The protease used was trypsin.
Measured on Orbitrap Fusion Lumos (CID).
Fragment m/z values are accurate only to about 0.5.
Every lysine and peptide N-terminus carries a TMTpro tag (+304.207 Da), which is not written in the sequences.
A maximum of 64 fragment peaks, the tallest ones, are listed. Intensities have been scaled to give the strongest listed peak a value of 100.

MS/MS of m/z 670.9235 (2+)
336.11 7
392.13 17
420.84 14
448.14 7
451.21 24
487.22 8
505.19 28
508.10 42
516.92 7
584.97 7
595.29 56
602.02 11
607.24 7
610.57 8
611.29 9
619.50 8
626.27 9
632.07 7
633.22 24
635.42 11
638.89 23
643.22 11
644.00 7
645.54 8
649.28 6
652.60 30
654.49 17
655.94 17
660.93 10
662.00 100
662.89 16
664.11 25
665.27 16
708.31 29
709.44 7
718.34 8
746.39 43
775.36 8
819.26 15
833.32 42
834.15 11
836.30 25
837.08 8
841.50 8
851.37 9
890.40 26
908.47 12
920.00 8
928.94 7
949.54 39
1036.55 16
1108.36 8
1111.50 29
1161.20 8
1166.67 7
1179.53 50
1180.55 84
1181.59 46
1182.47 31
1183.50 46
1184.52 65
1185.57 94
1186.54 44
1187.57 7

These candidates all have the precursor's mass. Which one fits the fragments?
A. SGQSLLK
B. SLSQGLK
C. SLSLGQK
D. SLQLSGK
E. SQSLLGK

Result: D, SLQLSGK. Matched b and y fragment ions: 5 for A, 6 for B, 6 for C, 12 for D and 7 for E.

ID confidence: high, 99%
Peak identities:
* 392.13 = b1+
* 451.21 = y1+
* 487.22 = b2-H2O+
* 505.19 = b2+
* 508.10 = y2+
* 595.29 = y3+
* 633.22 = b3+
* 662.00 = precursor-H2O++
* 708.31 = y4+
* 709.44 = y4+ isotope
* 718.34 = a4+
* 746.39 = b4+
* 833.32 = b5+
* 834.15 = b5+ isotope
* 836.30 = y5+
* 890.40 = b6+
* 949.54 = y6+